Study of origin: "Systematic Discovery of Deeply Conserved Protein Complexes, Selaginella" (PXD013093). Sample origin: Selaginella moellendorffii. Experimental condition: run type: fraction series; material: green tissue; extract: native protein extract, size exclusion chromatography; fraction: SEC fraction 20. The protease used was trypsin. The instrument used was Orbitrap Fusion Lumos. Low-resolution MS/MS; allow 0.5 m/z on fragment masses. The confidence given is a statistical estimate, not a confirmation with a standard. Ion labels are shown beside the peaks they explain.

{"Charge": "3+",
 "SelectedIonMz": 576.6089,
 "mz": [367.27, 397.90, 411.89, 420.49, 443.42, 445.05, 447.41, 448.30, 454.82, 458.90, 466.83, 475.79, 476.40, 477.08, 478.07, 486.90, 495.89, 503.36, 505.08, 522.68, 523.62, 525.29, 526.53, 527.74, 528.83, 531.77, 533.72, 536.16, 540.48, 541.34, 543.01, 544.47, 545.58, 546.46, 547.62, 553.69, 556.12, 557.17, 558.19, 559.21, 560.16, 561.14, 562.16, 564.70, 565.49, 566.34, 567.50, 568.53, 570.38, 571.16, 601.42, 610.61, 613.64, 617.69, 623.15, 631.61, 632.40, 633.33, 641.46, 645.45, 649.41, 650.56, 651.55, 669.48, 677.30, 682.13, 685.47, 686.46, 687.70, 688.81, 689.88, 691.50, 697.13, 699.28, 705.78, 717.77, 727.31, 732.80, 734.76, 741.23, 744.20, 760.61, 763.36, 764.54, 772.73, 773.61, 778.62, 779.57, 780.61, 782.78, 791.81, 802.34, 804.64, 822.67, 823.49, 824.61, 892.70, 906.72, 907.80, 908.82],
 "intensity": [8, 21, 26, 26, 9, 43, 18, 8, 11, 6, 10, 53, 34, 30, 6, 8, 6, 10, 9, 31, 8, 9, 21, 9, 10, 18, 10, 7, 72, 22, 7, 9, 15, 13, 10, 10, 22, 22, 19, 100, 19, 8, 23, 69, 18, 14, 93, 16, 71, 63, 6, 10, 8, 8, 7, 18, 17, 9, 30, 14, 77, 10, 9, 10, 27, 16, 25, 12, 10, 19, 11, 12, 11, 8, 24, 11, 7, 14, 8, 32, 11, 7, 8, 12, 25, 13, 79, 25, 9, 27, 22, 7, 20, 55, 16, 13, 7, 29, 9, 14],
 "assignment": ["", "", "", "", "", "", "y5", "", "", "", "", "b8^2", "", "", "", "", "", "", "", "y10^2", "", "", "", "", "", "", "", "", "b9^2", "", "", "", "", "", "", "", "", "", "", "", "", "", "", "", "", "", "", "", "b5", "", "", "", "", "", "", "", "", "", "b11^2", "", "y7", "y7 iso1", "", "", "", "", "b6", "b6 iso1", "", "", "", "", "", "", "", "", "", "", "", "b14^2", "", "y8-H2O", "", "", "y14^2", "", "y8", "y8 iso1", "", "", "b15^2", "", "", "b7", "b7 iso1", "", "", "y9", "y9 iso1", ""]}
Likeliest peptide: AIDRNDHQEAMAGATK
Confidence: 0.99
Close rivals: none
Mods: none
Elemental formula: C69H114N24O26S
Share of listed intensity explained: 34%
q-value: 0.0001
From protein: Tubulin alpha chain (SELMODRAFT_150151, D8RUY0)
Protein's organism: Selaginella moellendorffii
Residues whose order the peaks leave open: A1-I2, D3-N5, A10-M11, A12-A14